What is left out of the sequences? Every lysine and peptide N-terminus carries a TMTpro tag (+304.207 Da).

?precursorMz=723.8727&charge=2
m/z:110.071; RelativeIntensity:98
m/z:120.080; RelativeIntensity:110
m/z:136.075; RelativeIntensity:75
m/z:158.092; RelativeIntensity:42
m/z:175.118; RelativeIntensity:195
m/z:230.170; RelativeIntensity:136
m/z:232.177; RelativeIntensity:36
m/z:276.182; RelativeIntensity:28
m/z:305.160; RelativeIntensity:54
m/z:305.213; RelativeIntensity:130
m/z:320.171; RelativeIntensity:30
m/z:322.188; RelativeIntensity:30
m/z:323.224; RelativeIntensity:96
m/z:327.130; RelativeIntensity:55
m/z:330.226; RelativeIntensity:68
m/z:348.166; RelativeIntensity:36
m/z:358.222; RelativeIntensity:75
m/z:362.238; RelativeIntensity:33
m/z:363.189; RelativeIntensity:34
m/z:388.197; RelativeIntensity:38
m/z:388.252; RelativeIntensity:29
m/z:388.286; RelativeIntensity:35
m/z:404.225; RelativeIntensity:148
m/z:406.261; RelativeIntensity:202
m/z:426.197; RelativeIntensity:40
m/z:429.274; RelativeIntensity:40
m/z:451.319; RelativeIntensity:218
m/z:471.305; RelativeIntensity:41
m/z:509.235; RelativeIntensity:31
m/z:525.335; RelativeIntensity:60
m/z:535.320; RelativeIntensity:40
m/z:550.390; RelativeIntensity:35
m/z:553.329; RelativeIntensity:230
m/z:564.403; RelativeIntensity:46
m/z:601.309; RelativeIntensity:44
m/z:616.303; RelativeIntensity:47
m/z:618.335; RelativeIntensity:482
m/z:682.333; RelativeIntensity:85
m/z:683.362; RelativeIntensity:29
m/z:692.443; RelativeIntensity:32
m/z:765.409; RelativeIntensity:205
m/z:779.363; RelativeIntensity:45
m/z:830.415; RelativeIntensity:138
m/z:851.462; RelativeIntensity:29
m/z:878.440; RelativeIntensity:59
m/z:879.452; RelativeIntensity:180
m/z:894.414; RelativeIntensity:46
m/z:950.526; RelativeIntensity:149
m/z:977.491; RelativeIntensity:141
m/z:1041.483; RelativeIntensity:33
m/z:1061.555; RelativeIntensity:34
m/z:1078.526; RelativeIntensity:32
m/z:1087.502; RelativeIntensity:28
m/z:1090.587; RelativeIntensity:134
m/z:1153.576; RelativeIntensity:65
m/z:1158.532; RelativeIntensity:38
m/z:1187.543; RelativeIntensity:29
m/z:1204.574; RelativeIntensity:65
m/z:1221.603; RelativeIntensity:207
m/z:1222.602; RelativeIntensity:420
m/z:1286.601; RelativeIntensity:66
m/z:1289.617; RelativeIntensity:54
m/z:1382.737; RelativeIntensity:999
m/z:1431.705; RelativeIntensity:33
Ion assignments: 120.080 = Imm-F, 158.092 = y1-NH3, 175.118 = y1, 305.160 = y2-NH3, 305.213 = whole tag, 322.188 = y2, 327.130 = int(PDN), 406.261 = b1, 426.197 = int(PDNV), 525.335 = a2, 535.320 = b2-H2O, 553.329 = b2, 618.335 = y5-CH4SO, 682.333 = y5, 765.409 = b4, 830.415 = y7-CH4SO, 851.462 = a5, 879.452 = b5, 894.414 = y7, 1041.483 = y8, 1061.555 = b7-CH4SO
Best hit: TFPDNVM[+15.9949]FR, 0.99
Mods: oxidation on M7
Chemical formula: C59[13C]7H100N14[15N]2O18S
Mass error: +0.7 ppm
Share of listed intensity explained: 37%
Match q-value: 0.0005
Protein: Growth hormone-regulated TBC protein 1 (Grtp1, Q9D3N8)
Species: Mus musculus
Measured neutral mass: 1445.731 Da

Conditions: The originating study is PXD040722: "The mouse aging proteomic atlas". Taxon: Mus musculus. The sample: strain: C57BL/6J; genotype: wild type; mixed in run: ages 6, 15, 24 and 30 months. The protein sample was treated with trypsin for digestion. Acquired on Orbitrap Fusion Lumos.